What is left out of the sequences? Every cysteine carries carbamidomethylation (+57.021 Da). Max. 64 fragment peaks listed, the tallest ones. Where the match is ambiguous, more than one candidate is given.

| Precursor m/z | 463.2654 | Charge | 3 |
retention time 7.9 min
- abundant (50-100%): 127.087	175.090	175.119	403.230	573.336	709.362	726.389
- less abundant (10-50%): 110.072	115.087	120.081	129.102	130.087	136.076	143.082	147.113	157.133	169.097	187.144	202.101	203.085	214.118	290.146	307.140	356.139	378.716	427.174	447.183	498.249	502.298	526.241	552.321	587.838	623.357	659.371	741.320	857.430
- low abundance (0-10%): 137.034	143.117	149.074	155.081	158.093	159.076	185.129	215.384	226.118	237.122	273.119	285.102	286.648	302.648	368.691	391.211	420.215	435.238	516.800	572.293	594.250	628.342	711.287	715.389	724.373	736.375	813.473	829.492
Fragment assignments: y1 +R = 175.119; y9(2+) = 516.800; y10(2+) +A = 552.321; y11(2+) +A = 587.838; y12(2+) +A = 623.357; b2 +AA = 143.082; b3 +A = 214.118; y1-NH3 = 158.093; a2 = 115.087; imm Y = 136.076
Interpretation: AAAAAAVVRPYTAR
Certainty: strong, 90%
Modifications: none
Monoisotopic mass: 1386.7732 Da
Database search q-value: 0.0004
Protein's organism: Brachypodium distachyon
Precursor neutral mass: 1386.774 Da
Residues the ladder does not order: A6-A13

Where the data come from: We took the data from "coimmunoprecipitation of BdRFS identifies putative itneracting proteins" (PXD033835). This one is from Brachypodium distachyon. Experimental condition: material: leaf; health: healthy; extract: co-immunoprecipitation eluate, in-gel trypsin digest. Digested with trypsin. Spectra from Q Exactive HF, fragmentation method HCD.